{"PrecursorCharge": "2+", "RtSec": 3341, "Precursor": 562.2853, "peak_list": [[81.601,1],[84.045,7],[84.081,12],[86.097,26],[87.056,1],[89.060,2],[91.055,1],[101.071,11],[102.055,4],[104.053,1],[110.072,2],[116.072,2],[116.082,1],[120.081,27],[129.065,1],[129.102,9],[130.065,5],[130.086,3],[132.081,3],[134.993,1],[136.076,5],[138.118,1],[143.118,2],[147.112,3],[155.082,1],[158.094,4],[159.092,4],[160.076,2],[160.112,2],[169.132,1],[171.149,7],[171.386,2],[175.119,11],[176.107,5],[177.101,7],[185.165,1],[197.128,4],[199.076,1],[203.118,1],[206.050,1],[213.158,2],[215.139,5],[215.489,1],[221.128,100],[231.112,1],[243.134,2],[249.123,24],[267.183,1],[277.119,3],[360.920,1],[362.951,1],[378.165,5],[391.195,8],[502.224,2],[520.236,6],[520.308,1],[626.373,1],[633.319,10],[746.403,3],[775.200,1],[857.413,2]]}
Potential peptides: {"TFEILESER": "99%"}
Molecular formula: C49H78N12O18; Calculated mass: 1122.5557 Da; Error: +0.3 ppm; Intensity explained: 67%; Bond coverage: 6 of 8; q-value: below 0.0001; Taxon: Priestia megaterium; Observed mass: 1122.556 Da
Peak assignments: 175.119 = y1 | 391.195 = y3 | 520.236 = y4 | 633.319 = y5 | 746.403 = y6 | 249.123 = b2 | 378.165 = b3 | 158.094 = y1-NH3 | 502.224 = y4-H2O | 231.112 = b2-H2O | 221.128 = a2 | 215.139 = int(EI-CO) | 243.134 = int(EI) | 277.119 = int(FE) | 84.045 = immonium E-H2O | 86.097 = immonium L/I | 102.055 = immonium E | 120.081 = immonium F

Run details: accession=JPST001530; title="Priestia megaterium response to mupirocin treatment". Sample source (organism): Priestia megaterium NBRC 15308 = ATCC 14581. Sample details: strain: NBRC 15308 (ATCC 14581). Protease used: trypsin. Measurements were performed with Q Exactive as the instrument.